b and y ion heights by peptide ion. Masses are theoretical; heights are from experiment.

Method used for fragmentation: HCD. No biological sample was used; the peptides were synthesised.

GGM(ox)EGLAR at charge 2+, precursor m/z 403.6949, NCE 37
115.05|6.8 [b2] / 175.12|100.0 [y1] / 246.16|27.6 [y2] / 262.09|12.6 [b3] / 359.24|12.9 [y3]
416.26|82.3 [y4] / 545.30|73.7 [y5]

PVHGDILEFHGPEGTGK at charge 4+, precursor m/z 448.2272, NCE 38
147.11|19.8 [y1] / 167.60|16.9 [b3^2] / 196.11|4.1 [b4^2] / 197.13|6.8 [b2] / 204.13|30.9 [y2]
253.62|65.0 [b5^2] / 294.65|5.6 [y6^2] / 305.18|10.6 [y3] / 334.19|22.1 [b3] / 362.20|30.7 [y4]
391.21|5.7 [b4] / 391.69|53.2 [y8^2] / 431.23|1.9 [b8^2] / 465.23|12.9 [y9^2] / 491.25|9.7 [y5]
506.24|100.0 [b5] / 529.75|8.8 [y10^2] / 531.93|2.9 [y15^3] / 586.29|10.9 [y11^2] / 588.30|25.0 [y6]
601.80|3.0 [b11^2] / 619.32|40.9 [b6] / 645.32|82.4 [y7] / 732.40|3.6 [b7] / 782.38|21.8 [y8]
861.45|4.2 [b8] / 929.45|5.1 [y9]

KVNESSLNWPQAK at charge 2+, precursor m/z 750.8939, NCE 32
147.11|29.9 [y1] / 218.15|17.3 [y2] / 228.17|10.9 [b2] / 342.21|2.3 [b3] / 346.21|5.4 [y3]
443.26|100.0 [y4] / 471.26|6.7 [b4] / 629.34|17.6 [y5] / 645.32|2.4 [b6] / 743.38|13.7 [y6]
758.40|6.8 [b7] / 856.47|7.4 [y7] / 872.45|16.7 [b8] / 943.50|13.5 [y8] / 1030.53|28.8 [y9]
1058.53|27.4 [b9] / 1159.57|9.8 [y10] / 1273.62|34.8 [y11] / 1372.69|15.9 [y12]

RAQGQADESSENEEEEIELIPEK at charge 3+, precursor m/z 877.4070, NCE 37
147.11|20.5 [y1] / 276.16|8.4 [y2] / 356.20|3.8 [b3] / 373.21|100.0 [y3] / 486.29|13.1 [y4]
541.28|13.5 [b5] / 612.32|4.9 [b6] / 701.80|8.5 [b13^2] / 727.35|33.3 [b7] / 856.39|24.5 [b8]
943.42|13.7 [b9] / 1030.45|9.5 [b10] / 1159.50|18.6 [b11] / 1273.54|3.6 [b12] / 1531.63|3.5 [b14]

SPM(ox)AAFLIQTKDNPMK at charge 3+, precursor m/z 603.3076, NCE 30
147.11|99.3 [y1] / 185.09|61.1 [b2] / 245.13|10.6 [y4^2] / 332.13|8.7 [b3] / 403.16|11.4 [b4]
481.24|10.2 [y8^2] / 489.25|25.8 [y4] / 537.78|35.6 [y9^2] / 594.33|14.0 [y10^2] / 602.82|80.3 [b11^2]
604.28|27.6 [y5] / 621.27|13.8 [b6] / 667.86|41.0 [y11^2] / 703.38|49.3 [y12^2] / 717.36|11.1 [b13^2]
732.37|28.6 [y6] / 734.35|51.5 [b7] / 738.90|77.6 [y13^2] / 812.42|100.0 [y14^2] / 833.42|62.3 [y7]
847.44|14.2 [b8] / 961.48|55.8 [y8] / 1074.56|26.9 [y9]

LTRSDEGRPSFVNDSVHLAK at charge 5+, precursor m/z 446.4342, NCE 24
147.11|14.3 [y1] / 186.12|2.4 [b3^2] / 215.14|5.5 [b2] / 218.15|9.6 [y2] / 229.64|1.2 [b4^2]
234.65|21.1 [y4^2] / 284.18|3.8 [y5^2] / 287.15|6.6 [b5^2] / 327.70|24.8 [y6^2] / 331.23|16.6 [y3]
351.67|3.6 [b6^2] / 367.19|4.3 [b10^3] / 371.24|1.5 [b3] / 385.21|16.0 [y7^2] / 416.21|5.0 [b11^3]
438.57|2.3 [y12^3] / 442.24|45.9 [y8^2] / 449.23|1.7 [b12^3] / 458.24|3.8 [b8^2] / 468.29|39.0 [y4]
487.25|1.7 [b13^3] / 491.77|10.7 [y9^2] / 506.76|1.9 [b9^2] / 509.61|21.4 [y14^3] / 550.28|33.5 [b10^2]
552.62|10.0 [y15^3] / 567.36|17.9 [y5] / 573.30|4.7 [b5] / 608.82|3.1 [y11^2] / 623.81|100.0 [b11^2]
633.31|8.6 [b17^3] / 654.39|18.8 [y6] / 673.35|19.0 [b12^2] / 730.37|4.4 [b13^2] / 769.42|15.8 [y7]
787.88|5.9 [b14^2] / 883.46|12.2 [y8]

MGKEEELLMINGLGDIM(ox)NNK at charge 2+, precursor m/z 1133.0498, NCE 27
261.16|18.1 [y2] / 317.16|13.6 [b3] / 375.20|36.4 [y3] / 446.21|30.4 [b4] / 522.23|26.1 [y4]
575.25|37.4 [b5] / 635.32|43.3 [y5] / 704.29|32.8 [b6] / 807.37|45.7 [y7] / 817.38|71.6 [b7]
920.45|16.5 [y8] / 930.46|100.0 [b8] / 977.47|48.0 [y9] / 1061.50|73.6 [b9] / 1091.52|81.8 [y10]
1174.58|57.9 [b10] / 1204.60|62.5 [y11] / 1288.63|19.0 [b11] / 1335.64|65.3 [y12] / 1448.72|23.6 [y13]

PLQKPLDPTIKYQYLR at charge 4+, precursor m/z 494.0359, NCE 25
175.12|2.4 [y1] / 211.14|12.6 [b2] / 288.20|0.8 [y2] / 339.20|5.2 [b3] / 371.70|5.2 [y5^2]
394.56|26.6 [y9^3] / 396.73|55.9 [b7^2] / 432.90|2.3 [y10^3] / 435.75|3.4 [y6^2] / 445.26|1.2 [b8^2]
451.27|7.0 [y3] / 465.61|2.9 [b12^3] / 467.30|2.6 [b4] / 492.29|4.6 [y7^2] / 495.78|3.6 [b9^2]
502.95|4.3 [y12^3] / 542.81|7.8 [y8^2] / 545.65|7.9 [y13^3] / 552.33|2.5 [b10^2] / 579.32|5.3 [y4]
588.33|16.4 [y14^3] / 591.34|100.0 [y9^2] / 616.37|1.0 [b11^2] / 626.03|26.9 [y15^3] / 648.85|11.2 [y10^2]
677.43|1.9 [b6] / 705.39|2.8 [y11^2] / 742.39|7.6 [y5] / 753.92|20.1 [y12^2] / 792.46|5.8 [b7]
817.97|2.7 [y13^2] / 870.48|3.3 [y6] / 983.57|1.1 [y7] / 990.56|0.9 [b9] / 1103.65|0.9 [b10]

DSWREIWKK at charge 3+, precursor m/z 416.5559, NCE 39
147.11|100.0 [y1] / 203.07|14.0 [b2] / 231.15|2.3 [y3^2] / 275.21|37.0 [y2] / 430.26|6.8 [y6^2]
461.29|22.6 [y3] / 523.30|11.6 [y7^2] / 545.25|14.2 [b4] / 566.82|4.5 [y8^2] / 574.37|2.4 [y4]
674.29|16.4 [b5] / 703.41|2.3 [y5] / 787.37|2.6 [b6]